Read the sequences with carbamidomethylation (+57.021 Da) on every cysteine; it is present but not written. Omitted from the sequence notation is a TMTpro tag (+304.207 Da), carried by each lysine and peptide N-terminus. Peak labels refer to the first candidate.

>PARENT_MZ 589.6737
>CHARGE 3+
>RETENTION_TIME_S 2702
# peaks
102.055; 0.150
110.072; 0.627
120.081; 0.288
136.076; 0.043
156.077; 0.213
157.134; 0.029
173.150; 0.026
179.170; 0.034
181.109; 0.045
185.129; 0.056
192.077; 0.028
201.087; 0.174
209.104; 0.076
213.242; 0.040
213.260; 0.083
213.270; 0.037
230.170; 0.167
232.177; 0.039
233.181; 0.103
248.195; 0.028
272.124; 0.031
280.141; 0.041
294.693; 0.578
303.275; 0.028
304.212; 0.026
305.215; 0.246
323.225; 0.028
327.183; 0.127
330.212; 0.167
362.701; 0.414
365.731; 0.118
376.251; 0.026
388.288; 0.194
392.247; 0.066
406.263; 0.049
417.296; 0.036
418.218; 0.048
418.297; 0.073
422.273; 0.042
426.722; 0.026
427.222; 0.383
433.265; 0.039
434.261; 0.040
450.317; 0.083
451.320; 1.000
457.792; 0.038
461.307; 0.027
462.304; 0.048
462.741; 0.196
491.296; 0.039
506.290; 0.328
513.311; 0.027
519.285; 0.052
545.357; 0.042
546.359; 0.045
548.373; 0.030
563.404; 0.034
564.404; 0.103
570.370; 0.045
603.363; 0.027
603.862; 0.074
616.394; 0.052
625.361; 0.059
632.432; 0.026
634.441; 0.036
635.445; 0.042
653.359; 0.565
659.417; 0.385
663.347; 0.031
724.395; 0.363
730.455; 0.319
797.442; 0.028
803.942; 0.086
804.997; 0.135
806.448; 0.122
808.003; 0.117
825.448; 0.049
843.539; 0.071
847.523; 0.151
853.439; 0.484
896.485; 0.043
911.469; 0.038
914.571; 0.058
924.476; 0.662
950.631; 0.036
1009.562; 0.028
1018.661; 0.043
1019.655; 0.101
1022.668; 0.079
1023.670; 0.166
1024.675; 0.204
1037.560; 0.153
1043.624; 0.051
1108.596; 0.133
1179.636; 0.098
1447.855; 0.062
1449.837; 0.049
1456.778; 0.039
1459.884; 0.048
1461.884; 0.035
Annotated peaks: [(451.320, "y1"), (294.693, "y2(2+)"), (659.417, "y3"), (330.212, "y3(2+)"), (730.455, "y4"), (365.731, "y4(2+)"), (843.539, "y5"), (422.273, "y5(2+)"), (914.571, "y6"), (457.792, "y6(2+)"), (1043.624, "y7"), (392.247, "b1"), (506.290, "b2"), (653.359, "b3"), (724.395, "b4"), (853.439, "b5"), (924.476, "b6"), (1037.560, "b7"), (1108.596, "b8"), (1179.636, "b9"), (570.370, "y2-H2O"), (513.311, "y7-H2O(2+)"), (625.361, "a3"), (825.448, "a5"), (896.485, "a6"), (1009.562, "a7"), (157.134, "internal-AL-CO"), (181.109, "internal-AH-CO"), (185.129, "internal-AL"), (201.087, "internal-AE"), (209.104, "internal-AH"), (272.124, "internal-AEA"), (280.141, "internal-AAH"), (102.055, "imm(E)"), (110.072, "imm(H)"), (120.081, "imm(F)"), (305.215, "tag ion")]
Assignment: SNFAEALAAHK
Match confidence: high
PTMs: only the fixed ones | Formula: C67[13C]14H129N17[15N]4O22 | Mass error: +1.2 ppm | Backbone bonds with an ion: 10 of 10 | From protein: Protein disulfide-isomerase (P4HB, P07237) | Protein positions: 32-42 | Species: Homo sapiens | Precursor neutral mass: 1765.999 Da | Residues whose order the peaks leave open: none

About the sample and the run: The sample was sourced from Homo sapiens. Sample details: material: cells; health: childhood B cell precursor acute lymphoblastic leukemia; extract: soluble protein after heat treatment; fraction: 55. Protease used: trypsin. Measured on Q Exactive HF (HCD).